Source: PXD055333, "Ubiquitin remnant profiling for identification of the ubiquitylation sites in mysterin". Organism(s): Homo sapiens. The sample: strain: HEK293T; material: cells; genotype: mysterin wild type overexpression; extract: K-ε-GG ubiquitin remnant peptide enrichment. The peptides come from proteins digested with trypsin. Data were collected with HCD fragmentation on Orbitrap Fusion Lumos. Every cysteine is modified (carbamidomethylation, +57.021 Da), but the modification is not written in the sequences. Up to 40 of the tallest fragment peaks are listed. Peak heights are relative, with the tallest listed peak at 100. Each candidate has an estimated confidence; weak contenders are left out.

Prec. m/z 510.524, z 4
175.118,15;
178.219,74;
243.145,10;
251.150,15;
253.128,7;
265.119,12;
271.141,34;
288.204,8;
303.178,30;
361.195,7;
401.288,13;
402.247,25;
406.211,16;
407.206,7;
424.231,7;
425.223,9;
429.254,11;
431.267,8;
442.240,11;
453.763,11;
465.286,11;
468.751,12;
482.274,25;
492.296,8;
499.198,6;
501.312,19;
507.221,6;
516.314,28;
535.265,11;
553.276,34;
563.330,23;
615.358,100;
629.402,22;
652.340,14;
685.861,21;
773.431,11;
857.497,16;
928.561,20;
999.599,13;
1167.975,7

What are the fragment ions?
175.118	y1
251.150	b2
288.204	y2
401.288	y3
407.206	b4-H2O
425.223	b4
516.314	y4
535.265	b5-H2O
553.276	b5
629.402	y5
652.340	b6
685.861	y11-NH3²⁺
928.561	y7
999.599	y8

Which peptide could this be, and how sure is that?
HLSSQVQEMAGK(gg)IDLLR [0.99]

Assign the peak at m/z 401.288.
m/z 401.288, ion y3, the last 3 residues (LLR), charge 1+.

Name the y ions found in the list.
y1, y2, y3, y4, y5, y7 and y8.

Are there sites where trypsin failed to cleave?
Missed cleavages: none.

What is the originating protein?
E3 ubiquitin-protein ligase RNF213 (RNF213, Q63HN8), residues 1212 to 1228.